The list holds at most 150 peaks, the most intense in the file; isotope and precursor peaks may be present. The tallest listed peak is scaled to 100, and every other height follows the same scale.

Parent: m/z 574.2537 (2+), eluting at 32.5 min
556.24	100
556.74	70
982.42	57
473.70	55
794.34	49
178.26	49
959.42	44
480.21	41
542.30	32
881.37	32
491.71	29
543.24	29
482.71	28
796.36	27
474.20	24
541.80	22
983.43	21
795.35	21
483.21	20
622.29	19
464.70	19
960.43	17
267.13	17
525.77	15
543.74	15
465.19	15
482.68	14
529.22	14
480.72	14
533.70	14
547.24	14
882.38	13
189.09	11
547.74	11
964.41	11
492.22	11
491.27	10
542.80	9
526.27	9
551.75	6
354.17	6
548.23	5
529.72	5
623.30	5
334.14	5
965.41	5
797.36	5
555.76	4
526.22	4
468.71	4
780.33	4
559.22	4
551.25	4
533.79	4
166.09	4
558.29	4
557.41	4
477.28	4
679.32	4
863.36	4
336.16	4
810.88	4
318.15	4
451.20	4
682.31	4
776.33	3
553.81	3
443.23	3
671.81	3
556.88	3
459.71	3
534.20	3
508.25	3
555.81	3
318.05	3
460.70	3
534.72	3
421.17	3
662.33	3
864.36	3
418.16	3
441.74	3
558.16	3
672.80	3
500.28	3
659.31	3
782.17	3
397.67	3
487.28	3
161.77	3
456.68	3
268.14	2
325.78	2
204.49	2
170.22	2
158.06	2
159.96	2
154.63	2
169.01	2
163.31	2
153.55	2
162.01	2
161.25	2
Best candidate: TSYNRGDSTF (secure, 99%)
Modifications: none
Molecular formula: C48H70N14O19
Organism: Homo sapiens
Stretches of unproven order: T1-S2
Peaks accounted for:
y1 166.09
b2 189.09
y2 267.13
y2 M+1 268.14
b3-H2O 334.14
y3-H2O 336.16
y3 354.17
b7²⁺ 397.67
y8²⁺ 480.21
y8²⁺ M+1 480.72
b9-H2O²⁺ 482.71
b9-H2O²⁺ M+1 483.21
b9²⁺ 491.71
b9²⁺ M+1 492.22
y5 526.22
b5 622.29
b5 M+1 623.30
b6 679.32
y6 682.31
b7-H2O 776.33
b7 794.34
b7 M+1 795.35
y7 796.36
y7 M+1 797.36
b8-H2O 863.36
b8-H2O M+1 864.36
b8 881.37
b8 M+1 882.38
y8 959.42
y8 M+1 960.43
b9-H2O 964.41
b9-H2O M+1 965.41
b9 982.42
b9 M+1 983.43

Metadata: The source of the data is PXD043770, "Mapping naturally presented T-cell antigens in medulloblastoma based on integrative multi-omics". The sample was taken from Homo sapiens. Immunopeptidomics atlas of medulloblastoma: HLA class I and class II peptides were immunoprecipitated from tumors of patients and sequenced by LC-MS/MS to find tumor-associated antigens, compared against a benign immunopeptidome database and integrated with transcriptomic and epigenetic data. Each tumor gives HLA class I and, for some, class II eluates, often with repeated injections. The sample: material: brain tumor tissue; clinical group: medulloblastoma; extract: HLA class I immunoprecipitation (W6/32). Data were acquired on peptides that had not been treated with a protease. Precursors were fragmented using CID; instrument: Orbitrap Fusion Lumos.